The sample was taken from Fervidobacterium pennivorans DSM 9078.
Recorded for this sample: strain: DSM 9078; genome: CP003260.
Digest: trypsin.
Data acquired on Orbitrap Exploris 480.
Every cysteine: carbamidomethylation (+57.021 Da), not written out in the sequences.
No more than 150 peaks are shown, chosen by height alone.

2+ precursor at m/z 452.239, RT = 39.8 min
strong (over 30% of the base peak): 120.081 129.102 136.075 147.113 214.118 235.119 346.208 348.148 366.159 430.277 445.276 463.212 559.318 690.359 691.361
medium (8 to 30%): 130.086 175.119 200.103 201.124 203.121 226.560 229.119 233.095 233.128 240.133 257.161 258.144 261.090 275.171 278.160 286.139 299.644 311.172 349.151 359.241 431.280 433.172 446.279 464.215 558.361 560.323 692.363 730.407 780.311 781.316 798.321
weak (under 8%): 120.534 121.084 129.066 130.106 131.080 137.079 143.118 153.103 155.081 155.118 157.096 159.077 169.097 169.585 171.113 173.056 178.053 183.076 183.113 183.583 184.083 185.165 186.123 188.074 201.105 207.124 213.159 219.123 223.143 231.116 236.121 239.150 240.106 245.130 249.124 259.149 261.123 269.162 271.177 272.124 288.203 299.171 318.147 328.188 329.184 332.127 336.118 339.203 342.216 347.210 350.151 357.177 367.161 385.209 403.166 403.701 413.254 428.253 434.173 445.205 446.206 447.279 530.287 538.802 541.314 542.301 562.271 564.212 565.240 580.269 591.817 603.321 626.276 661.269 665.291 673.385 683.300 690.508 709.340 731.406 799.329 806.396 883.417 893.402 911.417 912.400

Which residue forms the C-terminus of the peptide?
Arginine (R)

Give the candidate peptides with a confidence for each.
GGVMEAALR (confident, 99%)

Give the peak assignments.
175.119 y1 | 288.203 y2 | 359.241 y3 | 430.277 y4 | 559.318 y5 | 690.359 y6 | 214.118 b3 | 271.177 y2-NH3 | 342.216 y3-NH3 | 413.254 y4-NH3 | 541.314 y5-H2O | 186.123 a3 | 272.124 internal-EAA | 332.127 internal-MEA | 385.209 internal-EAAL | 403.166 internal-MEAA | 431.280 y4 M+1 | 560.323 y5 M+1 | 691.361 y6 M+1 | 692.363 y6 M+2